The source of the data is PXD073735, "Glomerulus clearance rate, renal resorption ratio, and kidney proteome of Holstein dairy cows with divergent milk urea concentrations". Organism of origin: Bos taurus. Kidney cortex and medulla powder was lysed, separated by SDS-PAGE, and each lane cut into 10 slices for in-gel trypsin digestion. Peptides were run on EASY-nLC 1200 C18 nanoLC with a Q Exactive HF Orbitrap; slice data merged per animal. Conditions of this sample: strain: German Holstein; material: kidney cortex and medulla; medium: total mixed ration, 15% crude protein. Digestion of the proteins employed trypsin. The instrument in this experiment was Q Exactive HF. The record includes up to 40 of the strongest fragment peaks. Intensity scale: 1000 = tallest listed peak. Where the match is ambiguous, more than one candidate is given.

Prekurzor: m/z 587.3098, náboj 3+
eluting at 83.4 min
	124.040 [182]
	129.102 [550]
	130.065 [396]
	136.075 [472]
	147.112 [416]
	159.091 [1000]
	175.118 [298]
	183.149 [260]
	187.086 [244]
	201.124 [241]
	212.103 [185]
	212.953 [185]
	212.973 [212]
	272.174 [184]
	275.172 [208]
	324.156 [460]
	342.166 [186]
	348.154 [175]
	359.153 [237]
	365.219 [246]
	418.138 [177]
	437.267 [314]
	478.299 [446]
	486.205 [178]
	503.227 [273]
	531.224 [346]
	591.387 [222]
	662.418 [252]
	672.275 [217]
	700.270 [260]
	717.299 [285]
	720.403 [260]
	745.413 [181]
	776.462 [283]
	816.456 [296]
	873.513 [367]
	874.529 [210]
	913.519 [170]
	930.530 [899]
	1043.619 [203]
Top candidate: MDGNIWLGPNAILAFK (99%)
Chemical formula: C82H126N20O21S
Calculated mass: 1758.9127 Da
Cleavages seen: 11 of 15
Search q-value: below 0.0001
Organism: Bos taurus
Neutral mass: 1758.908 Da
Peaks accounted for: 147.112: y1 +K, 365.219: y3 +AF, 478.299: y4 +L, 591.387: y5 +I, 662.418: y6 +A, 776.462: y7 +N, 873.513: y8 +P, 437.267: y8^2+, 930.530: y9 +G, 1043.619: y10 +L, 418.138: b4, 531.224: b5 +I, 717.299: b6 +W, 129.102: y1-H2O, 913.519: y9-NH3, 720.403: y13-NH3^2+, 700.270: b6-NH3, 503.227: a5, 212.103: int PN, 159.091: immonium W